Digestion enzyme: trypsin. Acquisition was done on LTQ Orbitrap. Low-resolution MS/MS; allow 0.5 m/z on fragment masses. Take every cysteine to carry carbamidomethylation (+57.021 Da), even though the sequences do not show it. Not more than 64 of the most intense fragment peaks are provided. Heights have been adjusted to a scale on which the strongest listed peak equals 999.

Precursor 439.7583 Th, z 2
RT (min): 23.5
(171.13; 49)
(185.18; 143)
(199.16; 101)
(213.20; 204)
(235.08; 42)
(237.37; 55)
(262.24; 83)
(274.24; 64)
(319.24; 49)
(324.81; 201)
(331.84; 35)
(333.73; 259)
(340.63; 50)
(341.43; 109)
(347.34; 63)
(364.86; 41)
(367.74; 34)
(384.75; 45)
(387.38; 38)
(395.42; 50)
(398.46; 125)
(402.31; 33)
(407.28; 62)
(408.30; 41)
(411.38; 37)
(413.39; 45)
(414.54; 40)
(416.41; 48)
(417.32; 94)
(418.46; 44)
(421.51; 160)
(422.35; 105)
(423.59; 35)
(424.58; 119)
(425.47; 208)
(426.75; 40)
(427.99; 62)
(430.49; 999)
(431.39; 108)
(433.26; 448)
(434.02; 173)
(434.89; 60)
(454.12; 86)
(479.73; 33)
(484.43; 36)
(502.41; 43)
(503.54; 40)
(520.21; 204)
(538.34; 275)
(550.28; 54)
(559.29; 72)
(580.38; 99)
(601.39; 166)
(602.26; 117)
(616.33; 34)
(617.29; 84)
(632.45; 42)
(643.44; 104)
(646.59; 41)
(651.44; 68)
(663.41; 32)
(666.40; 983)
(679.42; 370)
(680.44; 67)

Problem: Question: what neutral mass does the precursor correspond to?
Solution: 877.502 Da, which is the difference m/z − 1.00728 multiplied by 2.

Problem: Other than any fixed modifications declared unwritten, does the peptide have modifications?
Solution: None.

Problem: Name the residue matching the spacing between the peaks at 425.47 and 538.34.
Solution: Difference 112.87, in line with leucine or isoleucine (L/I) (residue mass 113.08).

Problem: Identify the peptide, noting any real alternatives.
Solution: LVQLYSR, strong

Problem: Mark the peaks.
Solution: a2 (185.18); b2 (213.20); y2 (262.24); y5^2 (333.73); b3 (341.43); y3-H2O (407.28); y3 (425.47); prec-H2O^2 (430.49); y4 (538.34); b5 (617.29); y5 (666.40)

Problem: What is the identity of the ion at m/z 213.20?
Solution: The peak at m/z 213.20 comes from b2, that is, the first 2 residues (LV), charge 1+.

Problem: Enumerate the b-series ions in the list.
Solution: b2, b3 and b5.